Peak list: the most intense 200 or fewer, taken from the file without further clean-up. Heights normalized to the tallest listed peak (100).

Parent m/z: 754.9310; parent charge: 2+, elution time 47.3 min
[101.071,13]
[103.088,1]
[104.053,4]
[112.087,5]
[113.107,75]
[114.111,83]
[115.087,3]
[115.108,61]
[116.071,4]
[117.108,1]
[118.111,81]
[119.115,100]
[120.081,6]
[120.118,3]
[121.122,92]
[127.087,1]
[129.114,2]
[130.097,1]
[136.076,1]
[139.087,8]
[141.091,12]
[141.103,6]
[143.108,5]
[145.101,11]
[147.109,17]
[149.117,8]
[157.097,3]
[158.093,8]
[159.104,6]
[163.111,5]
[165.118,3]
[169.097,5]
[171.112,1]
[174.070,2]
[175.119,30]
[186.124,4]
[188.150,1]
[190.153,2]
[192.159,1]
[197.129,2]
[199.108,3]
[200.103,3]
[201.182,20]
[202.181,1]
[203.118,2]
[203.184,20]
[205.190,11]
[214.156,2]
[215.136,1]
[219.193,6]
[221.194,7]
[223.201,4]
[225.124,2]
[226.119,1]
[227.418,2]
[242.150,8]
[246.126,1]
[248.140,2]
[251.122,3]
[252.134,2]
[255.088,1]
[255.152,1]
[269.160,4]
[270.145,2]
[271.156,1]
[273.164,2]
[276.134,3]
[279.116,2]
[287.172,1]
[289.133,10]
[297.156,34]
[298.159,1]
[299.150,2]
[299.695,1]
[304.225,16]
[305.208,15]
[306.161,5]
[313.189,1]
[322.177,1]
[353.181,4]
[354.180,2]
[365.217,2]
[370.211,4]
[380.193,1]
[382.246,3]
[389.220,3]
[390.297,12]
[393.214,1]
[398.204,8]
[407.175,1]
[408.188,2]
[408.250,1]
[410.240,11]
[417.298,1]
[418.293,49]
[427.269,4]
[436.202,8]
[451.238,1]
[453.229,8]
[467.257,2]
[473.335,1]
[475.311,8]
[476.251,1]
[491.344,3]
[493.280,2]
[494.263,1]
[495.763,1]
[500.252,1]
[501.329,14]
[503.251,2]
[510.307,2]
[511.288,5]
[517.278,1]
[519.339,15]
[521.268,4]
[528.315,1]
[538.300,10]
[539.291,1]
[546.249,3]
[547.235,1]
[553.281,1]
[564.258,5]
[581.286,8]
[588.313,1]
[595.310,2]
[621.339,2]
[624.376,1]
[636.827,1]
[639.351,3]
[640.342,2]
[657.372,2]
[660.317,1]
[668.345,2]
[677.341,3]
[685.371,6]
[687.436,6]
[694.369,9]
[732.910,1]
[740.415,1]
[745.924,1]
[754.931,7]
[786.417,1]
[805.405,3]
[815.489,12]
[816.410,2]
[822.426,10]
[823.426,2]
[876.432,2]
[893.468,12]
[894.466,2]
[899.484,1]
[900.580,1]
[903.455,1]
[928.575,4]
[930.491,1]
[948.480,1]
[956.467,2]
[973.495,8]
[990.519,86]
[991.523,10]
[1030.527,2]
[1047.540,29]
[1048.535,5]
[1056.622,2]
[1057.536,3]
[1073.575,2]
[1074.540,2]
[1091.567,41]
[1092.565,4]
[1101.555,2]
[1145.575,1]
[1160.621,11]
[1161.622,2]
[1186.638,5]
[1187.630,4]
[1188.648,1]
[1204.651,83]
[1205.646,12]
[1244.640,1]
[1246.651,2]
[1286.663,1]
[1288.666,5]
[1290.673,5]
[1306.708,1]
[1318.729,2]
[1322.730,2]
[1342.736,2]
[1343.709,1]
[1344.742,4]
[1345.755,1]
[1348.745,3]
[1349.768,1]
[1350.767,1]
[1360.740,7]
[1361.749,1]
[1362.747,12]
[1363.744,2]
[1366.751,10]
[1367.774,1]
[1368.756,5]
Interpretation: (itraq8)-LTPAQLQFMR
Probability: 99%
Lower-ranked matches: none found
Theoretical neutral mass: 1507.8488 Da | Observed mass: 1507.847 Da | Order not shown by the fragments: none
Fragment matches: 119.115 is tag reporter, 121.122 is tag reporter, 990.519 is y8, 114.111 is tag reporter, 118.111 is tag reporter, 113.107 is tag reporter, 115.108 is tag reporter, 418.293 is b1, 1091.567 is y9, 297.156 is int. PAQ, 175.119 is y1, 519.339 is b2, 501.329 is b2-H2O, 101.071 is Q immonium, 390.297 is a1, 815.489 is b5, 893.468 is y7, 410.240 is int. PAQL, 538.300 is int. PAQLQ, 289.133 is y2-NH3, 991.523 is y8 iso1, 822.426 is y6, 694.369 is y5, 973.495 is y8-NH3, 242.150 is int. QL, 436.202 is y3-NH3, 581.286 is y4, 398.204 is int. TPAQ, 453.229 is y3, 158.093 is y1-NH3, 754.931 is precursor++, 141.103 is int. PA-CO, 687.436 is b4, 169.097 is int. PA, 306.161 is y2, 564.258 is y4-NH3, 112.087 is R-NH3 immonium, 1092.565 is y9 iso1, 104.053 is M immonium, 928.575 is b6, 389.220 is int. LQF, 200.103 is int. AQ, 251.122 is int. FM-CO, 805.405 is y6-NH3, 491.344 is a2, 120.118 is tag reporter, 199.108 is int. TP, 276.134 is int. QF, 677.341 is y5-NH3, 1056.622 is b7, 270.145 is int. TPA, 252.134 is int. TPA-H2O, 214.156 is int. QL-CO, 1073.575 is y9-H2O, 1074.540 is y9-NH3, 279.116 is int. FM, 894.466 is y7 iso1, 876.432 is y7-NH3, 823.426 is y6 iso1, 248.140 is int. QF-CO, 129.114 is R immonium, 171.112 is int. TP-CO, 117.108 is tag reporter, 495.763 is y8++, 900.580 is a6, 313.189 is int. AQL, 298.159 is int. PAQ iso1, 517.278 is int. QLQF, 745.924 is precursor-H2O++, 407.175 is int. QFM

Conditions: Source organism: Capra hircus. Protein digestion was performed with trypsin. The spectra were recorded on Q Exactive HF.